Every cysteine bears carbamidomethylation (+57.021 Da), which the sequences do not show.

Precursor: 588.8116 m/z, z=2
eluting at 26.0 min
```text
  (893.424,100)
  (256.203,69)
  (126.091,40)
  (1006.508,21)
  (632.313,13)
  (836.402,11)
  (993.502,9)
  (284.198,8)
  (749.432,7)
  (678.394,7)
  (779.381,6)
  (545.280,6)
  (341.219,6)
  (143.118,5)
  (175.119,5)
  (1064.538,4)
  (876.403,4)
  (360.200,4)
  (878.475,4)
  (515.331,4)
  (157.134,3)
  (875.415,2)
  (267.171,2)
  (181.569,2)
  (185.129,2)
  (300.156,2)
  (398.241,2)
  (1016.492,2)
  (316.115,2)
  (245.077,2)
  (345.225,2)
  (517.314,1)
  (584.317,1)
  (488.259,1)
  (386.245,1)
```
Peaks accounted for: y_1 at 175.119; y_3 at 360.200; y_4 at 488.259; y_5 at 545.280; y_6 at 632.313; y_7 at 779.381; y_8 at 836.402; y_9 at 893.424; y_10 at 1006.508; b_2 at 284.198; b_3 at 341.219; b_4 at 398.241; y_9-H2O at 875.415; y_9-NH3 at 876.403; b_2-NH3 at 267.171; a_1 at 143.118; a_2 at 256.203; imm(K(ac)-NH3) at 126.091
Proposed sequence: K[+42.0106]LGGFSGQGQR (prob. 98%)
Modifications: acetylation on K1
Formula: C50H81N17O16
Precursor mass error: +3.3 ppm
Source protein: UBX domain-containing protein 1 (SHP1, P34223)
Protein positions: 302-312
Organism: Saccharomyces cerevisiae
Neutral mass: 1175.609 Da

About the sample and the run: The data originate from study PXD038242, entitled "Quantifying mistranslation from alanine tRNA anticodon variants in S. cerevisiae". The sample was obtained from Saccharomyces cerevisiae. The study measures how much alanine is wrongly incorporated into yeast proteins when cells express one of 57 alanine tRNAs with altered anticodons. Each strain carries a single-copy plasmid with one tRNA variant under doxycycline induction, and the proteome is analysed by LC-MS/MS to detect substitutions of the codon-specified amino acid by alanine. Experimental condition: material: cells; medium: medium lacking leucine and uracil. Digestion of the proteins employed trypsin. Instrument = Orbitrap Eclipse; fragmentation = HCD.